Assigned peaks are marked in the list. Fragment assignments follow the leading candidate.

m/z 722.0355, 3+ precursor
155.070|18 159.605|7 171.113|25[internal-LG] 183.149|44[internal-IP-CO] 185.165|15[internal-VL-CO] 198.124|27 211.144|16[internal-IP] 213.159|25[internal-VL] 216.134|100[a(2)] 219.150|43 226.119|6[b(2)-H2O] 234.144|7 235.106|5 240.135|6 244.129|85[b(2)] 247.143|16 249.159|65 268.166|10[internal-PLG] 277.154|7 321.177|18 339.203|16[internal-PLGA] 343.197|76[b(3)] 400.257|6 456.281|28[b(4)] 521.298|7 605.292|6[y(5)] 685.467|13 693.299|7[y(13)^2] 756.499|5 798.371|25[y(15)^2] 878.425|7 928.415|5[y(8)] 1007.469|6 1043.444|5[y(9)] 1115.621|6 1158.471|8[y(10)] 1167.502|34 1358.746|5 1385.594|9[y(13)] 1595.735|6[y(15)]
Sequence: [Carbamidomethyl]-SVVLIPLGAVDDGEHSQNEK
Posterior probability: 0.40
Measured neutral mass: 2163.085 Da

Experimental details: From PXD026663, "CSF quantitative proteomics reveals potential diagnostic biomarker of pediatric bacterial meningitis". Organism: Homo sapiens. Peptides were produced with trypsin as the protease. Instrument = Q Exactive. Where isotope peaks gave a fragment's charge, it was converted to its singly charged m/z.